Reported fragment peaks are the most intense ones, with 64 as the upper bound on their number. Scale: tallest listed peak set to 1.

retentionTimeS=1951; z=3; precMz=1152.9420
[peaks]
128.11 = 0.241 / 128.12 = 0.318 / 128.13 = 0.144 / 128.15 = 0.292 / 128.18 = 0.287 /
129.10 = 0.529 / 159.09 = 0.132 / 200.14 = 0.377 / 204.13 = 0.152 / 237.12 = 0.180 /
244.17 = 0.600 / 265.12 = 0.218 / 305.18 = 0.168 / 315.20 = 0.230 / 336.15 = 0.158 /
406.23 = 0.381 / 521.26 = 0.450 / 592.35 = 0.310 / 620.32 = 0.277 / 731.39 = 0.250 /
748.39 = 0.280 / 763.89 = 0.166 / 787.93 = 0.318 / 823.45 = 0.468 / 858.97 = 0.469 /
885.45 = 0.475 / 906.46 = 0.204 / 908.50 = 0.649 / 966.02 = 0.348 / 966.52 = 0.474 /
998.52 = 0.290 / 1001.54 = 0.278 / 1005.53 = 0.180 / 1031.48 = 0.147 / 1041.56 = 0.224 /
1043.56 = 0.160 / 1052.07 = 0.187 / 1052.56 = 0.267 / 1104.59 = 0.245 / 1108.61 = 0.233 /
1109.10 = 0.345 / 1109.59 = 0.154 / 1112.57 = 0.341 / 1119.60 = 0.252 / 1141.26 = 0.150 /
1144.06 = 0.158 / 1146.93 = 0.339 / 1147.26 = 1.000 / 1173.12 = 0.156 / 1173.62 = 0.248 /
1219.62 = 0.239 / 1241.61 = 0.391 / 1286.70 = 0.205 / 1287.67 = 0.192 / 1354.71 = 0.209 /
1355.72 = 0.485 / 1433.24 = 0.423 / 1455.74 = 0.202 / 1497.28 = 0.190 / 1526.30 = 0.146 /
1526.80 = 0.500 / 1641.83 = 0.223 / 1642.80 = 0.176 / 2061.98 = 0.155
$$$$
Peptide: TYAKKGQEVVDKNIAAVDATLENLHQVDTTGK
Certainty: 99%
Modified residues: none
Mass error: +4.2 ppm
Bond coverage: 26 of 31
Organism: Akkermansia muciniphila
Observed mass: 3455.804 Da
Order not fixed by the main ion series: T1-Y2, G6-E8, K12-N13, G31-K32
Peak assignments: y1-H2O 129.10, internal-AK 200.14, y2 204.13, a2 237.12, b2 265.12, y3 305.18, b3 336.15, y4 406.23, y5 521.26, b5 592.35, y6 620.32, b13++ 731.39, y7 748.39, y14++ 763.89, b14++ 787.93, b15++ 823.45, b16++ 858.97, y8 885.45, b8 906.46, b17++ 908.50, b18++ 966.02, b18++ iso1 966.52, y9 998.52, b19++ 1001.54, b9 1005.53, b20-NH3++ 1043.56, b20++ 1052.07, b10 1104.59, b21++ 1108.61, b21++ iso1 1109.10, y10 1112.57, y21++ 1119.60, prec-H2O+++ 1146.93, prec-NH3+++ 1147.26, b22++ 1173.12, b22++ iso1 1173.62, b11 1219.62, y11 1241.61, b24++ 1286.70, y12 1354.71, y27++ 1433.24, y13 1455.74, y28++ 1497.28, b28++ 1526.30, y14 1526.80, y15 1641.83

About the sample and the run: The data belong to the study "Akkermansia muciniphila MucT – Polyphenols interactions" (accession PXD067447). The sample was taken from Akkermansia muciniphila ATCC BAA-835. The sample: strain: MucT (ATCC BAA-835); material: cells; medium: basal medium; treatment: vehicle control; time: 21 h. Proteolysis was carried out with trypsin. How were the spectra acquired? On Orbitrap Exploris 480, using HCD.